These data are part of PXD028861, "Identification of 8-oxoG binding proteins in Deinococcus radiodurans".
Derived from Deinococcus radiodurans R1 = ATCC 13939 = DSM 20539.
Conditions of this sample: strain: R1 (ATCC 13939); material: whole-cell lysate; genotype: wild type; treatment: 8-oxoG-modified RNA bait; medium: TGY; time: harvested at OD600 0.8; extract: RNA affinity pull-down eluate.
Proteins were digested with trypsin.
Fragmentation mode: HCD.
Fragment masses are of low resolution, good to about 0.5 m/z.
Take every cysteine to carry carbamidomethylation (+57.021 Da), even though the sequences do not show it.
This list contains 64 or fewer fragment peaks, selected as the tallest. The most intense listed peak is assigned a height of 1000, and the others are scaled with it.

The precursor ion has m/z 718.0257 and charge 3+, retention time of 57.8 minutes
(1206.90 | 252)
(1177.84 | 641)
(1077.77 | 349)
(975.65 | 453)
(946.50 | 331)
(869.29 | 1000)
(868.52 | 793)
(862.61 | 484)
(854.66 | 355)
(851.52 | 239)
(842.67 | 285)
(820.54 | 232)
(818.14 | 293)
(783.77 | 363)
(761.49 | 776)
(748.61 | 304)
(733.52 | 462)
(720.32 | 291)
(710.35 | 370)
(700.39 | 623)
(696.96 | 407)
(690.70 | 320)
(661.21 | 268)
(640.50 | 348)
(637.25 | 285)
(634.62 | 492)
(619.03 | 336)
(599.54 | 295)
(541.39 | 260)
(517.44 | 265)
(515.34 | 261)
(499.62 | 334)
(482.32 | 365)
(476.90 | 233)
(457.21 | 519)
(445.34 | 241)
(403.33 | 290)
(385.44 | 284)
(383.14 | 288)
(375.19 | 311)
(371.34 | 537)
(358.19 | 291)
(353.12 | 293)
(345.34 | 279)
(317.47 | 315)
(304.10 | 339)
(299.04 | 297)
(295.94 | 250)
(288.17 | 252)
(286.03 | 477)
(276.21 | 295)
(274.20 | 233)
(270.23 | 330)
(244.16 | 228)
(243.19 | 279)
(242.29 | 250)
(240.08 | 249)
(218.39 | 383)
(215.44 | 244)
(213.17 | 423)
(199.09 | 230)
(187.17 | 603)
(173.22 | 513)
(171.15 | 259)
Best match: ESSITIENTTTLDKTDVER, 95%
Calculated monoisotopic mass: 2151.0543 Da | Mass error: +0.5 ppm | Protein match: Chaperone protein DnaK (dnaK, Q9RY23) | Protein positions: 492-510 | Species: Deinococcus radiodurans | Neutral mass: 2151.055 Da | Order taken from the database: E1-I4, T5-I6, N8-L12, D13-D16, V17-R19
Fragment ions: 199.09 = b2-H2O | 276.21 = a3 | 304.10 = y2 or b3 | 385.44 = y3-H2O | 403.33 = y3 | 637.25 = b12-H2O++ | 696.96 = y12++ | 761.49 = y13++ | 818.14 = y14++ or b15++ | 862.61 = y7 | 868.52 = y15++ | 975.65 = y8 or b9 | 1177.84 = y10 or b11